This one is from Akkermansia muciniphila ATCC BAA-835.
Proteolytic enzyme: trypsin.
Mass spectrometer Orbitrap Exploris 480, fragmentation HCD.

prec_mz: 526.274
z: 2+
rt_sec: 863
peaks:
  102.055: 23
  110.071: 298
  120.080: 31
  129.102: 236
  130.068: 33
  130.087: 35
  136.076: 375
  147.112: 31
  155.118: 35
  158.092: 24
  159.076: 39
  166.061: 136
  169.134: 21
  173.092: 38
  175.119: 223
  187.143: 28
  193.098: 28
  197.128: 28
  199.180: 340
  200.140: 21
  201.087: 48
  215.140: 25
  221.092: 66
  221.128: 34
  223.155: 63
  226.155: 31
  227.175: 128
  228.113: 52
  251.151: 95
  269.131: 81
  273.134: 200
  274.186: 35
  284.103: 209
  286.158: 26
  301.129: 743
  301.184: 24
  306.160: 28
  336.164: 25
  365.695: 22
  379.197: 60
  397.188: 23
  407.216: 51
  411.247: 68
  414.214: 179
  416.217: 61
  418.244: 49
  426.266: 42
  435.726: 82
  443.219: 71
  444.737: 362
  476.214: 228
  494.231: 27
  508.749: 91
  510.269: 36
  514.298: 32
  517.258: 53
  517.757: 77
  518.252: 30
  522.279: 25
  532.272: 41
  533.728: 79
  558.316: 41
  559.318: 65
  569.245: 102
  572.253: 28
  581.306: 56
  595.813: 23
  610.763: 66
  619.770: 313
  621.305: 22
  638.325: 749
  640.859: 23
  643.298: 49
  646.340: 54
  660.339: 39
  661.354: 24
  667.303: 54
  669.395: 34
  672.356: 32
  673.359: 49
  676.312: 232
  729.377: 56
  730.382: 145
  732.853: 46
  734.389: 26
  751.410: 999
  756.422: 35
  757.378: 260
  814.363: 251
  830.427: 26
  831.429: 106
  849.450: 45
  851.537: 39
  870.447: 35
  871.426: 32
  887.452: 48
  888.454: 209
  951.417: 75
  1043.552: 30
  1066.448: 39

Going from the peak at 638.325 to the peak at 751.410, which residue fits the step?
Measured gap 113.085 versus residue mass 113.084: a match to leucine or isoleucine (L/I).

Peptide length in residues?
Residues: 9.

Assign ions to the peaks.
175.119: y1; 418.244: y4; 581.306: y5; 638.325: y6; 751.410: y7; 444.737: y8(2+); 301.129: b2; 414.214: b3; 158.092: y1-NH3; 621.305: y6-NH3; 734.389: y7-NH3; 870.447: y8-H2O; 435.726: y8-H2O(2+); 273.134: a2; 517.258: parent-H2O(2+); 517.757: parent-NH3(2+); 173.092: int(AT); 223.155: int(HL-CO); 251.151: int(HL); 110.071: imm. H; 136.076: imm. Y

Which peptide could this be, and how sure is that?
YHLGYAATR [probable, 90%]
Apparently also in the isolation window: YGTGNFHVR (2+), giving 221.092: b2; 274.186: y2; 411.247: y3; 558.316: y4; 672.356: y5; 729.377: y6; 830.427: y7; 887.452: y8